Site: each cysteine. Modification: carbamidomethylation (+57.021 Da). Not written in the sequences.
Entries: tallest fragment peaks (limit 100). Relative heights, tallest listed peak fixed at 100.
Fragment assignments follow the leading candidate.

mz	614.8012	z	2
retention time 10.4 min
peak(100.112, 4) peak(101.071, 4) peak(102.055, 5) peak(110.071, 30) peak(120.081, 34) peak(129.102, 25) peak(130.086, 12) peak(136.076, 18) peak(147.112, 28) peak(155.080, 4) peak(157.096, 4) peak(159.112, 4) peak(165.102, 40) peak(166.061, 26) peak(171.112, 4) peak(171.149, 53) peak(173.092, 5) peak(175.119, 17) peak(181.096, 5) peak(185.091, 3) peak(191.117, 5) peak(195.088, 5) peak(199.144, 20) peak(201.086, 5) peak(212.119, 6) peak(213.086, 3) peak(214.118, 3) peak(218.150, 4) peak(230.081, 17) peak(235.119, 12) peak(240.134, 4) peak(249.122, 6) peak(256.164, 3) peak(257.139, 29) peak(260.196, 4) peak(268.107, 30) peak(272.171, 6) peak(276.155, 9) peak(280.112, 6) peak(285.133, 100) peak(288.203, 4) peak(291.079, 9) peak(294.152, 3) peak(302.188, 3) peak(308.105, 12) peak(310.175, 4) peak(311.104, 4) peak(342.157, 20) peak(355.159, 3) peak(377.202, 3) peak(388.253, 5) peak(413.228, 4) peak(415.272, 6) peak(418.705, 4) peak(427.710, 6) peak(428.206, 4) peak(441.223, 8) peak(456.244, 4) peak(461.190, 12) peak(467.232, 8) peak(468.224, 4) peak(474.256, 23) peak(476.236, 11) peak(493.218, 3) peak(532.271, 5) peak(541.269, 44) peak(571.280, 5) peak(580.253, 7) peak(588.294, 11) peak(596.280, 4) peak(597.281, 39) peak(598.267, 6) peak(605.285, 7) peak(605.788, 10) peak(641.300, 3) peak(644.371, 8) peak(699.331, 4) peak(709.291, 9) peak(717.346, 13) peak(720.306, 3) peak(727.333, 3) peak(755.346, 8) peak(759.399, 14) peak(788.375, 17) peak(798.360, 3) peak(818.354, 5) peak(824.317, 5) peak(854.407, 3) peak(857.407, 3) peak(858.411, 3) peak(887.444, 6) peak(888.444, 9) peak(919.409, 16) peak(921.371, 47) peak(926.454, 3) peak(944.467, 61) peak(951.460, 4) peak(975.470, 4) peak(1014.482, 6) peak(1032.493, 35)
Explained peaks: 147.112 is y1 +K, 276.155 is y2 +E, 377.202 is y3 +T, 474.256 is y4 +P, 588.294 is y5 +N, 717.346 is y6 +E, 788.375 is y7 +A, 887.444 is y8 +V, 944.467 is y9 +G, 541.269 is y10^2+ +H, 285.133 is b2 +FH, 342.157 is b3 +G, 441.223 is b4 +V, 641.300 is b6 +AE, 755.346 is b7 +N, 129.102 is y1-H2O, 130.086 is y1-NH3, 456.244 is y4-H2O, 699.331 is y6-H2O, 926.454 is y9-H2O, 468.224 is b9-H2O^2+, 257.139 is a2, 413.228 is a4, 605.788 is parent-H2O^2+, 157.096 is GV internal, 171.112 is VA internal, 173.092 is AE-CO internal, 195.088 is HG internal, 201.086 is AE internal, 102.055 is imm(E), 110.071 is imm(H), 120.081 is imm(F)
Possible peptides:
1) FHGVAENPTEK, probability 99%
Formula: C54H81N15O18
Calculated monoisotopic mass: 1227.5884 Da
Precursor error: -0.5 ppm
Precursor neutral mass: 1227.588 Da

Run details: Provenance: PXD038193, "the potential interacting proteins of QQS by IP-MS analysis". organism=Arabidopsis thaliana. Digested with trypsin. Mass spectrometer: LTQ. Fragmentation method: HCD.